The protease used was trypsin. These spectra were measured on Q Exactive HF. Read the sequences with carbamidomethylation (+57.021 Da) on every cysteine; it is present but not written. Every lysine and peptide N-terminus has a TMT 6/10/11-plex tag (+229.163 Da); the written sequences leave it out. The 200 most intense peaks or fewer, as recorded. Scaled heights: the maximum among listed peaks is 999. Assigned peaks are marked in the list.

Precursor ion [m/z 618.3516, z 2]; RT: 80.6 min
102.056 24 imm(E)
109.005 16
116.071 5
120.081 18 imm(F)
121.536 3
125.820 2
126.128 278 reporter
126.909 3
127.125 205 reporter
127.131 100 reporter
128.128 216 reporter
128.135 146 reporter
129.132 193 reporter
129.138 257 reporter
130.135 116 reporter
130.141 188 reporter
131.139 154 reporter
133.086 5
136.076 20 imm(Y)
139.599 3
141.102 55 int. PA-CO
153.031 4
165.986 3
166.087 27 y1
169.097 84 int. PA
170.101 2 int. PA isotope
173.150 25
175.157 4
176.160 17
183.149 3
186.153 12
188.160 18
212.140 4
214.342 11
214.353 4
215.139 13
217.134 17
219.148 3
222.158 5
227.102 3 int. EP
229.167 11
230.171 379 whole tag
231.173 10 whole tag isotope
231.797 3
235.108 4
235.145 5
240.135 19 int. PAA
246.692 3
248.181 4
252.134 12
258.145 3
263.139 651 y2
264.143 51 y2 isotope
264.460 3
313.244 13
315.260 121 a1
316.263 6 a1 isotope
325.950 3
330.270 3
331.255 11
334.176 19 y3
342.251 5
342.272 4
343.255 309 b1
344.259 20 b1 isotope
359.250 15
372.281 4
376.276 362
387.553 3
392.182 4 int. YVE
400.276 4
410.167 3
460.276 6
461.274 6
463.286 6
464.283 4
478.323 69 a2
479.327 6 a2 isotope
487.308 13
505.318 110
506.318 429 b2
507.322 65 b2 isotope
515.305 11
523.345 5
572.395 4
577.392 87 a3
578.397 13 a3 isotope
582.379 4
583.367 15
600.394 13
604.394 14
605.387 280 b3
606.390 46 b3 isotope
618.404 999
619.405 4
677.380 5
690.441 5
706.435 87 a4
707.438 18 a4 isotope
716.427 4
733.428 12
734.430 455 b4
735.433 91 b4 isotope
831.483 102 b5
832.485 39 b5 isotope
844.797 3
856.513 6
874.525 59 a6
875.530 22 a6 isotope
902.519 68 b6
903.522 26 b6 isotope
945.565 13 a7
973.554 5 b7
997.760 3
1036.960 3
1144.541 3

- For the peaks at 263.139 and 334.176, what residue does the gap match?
  Subtraction gives 71.037, which matches the residue mass of alanine (A) (71.037).

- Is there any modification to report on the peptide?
  None.

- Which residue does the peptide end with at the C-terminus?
  Phenylalanine, written F.

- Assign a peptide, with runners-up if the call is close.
  LYVEPAAPF, 0.99

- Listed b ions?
  b1, b2, b3, b4, b5, b6 and b7.

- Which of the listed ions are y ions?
  y1, y2 and y3.